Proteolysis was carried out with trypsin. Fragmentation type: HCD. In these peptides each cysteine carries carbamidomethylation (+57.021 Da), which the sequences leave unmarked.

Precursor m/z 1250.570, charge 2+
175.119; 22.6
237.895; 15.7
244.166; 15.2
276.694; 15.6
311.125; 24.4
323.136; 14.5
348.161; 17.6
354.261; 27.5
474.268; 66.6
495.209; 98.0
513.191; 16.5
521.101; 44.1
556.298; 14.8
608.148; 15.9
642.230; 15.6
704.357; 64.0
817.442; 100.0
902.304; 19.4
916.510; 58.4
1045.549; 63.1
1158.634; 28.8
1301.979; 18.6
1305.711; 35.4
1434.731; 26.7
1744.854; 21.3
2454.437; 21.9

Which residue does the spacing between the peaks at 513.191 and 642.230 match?
The step is 129.039; glutamate (E) has residue mass 129.043 and matches it.

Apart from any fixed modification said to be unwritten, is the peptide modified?
Yes. Present: oxidation on M9.

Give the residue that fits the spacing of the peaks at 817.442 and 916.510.
With a residue mass of 99.068, valine (V) matches the gap of 99.068.

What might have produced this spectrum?
1. NPEGDENYM[+15.9949]EFLEVLTEGLER | 0.99

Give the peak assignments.
- y1, 175.119
- b3-H2O, 323.136
- y4, 474.268
- b5, 513.191
- b6, 642.230
- y6, 704.357
- y7, 817.442
- b8-NH3, 902.304
- y8, 916.510
- y9, 1045.549
- y10, 1158.634
- y11, 1305.711
- y12, 1434.731
- y14, 1744.854

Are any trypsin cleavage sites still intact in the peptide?
No missed sites.

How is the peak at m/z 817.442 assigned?
The ion at m/z 817.442 is y7, corresponding to the last 7 residues (LTEGLER), charge 1+.

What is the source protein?
Solute carrier family 12 member 6 (SLC12A6, Q9UHW9), residues 1114 to 1134.

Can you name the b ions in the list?
b5 and b6.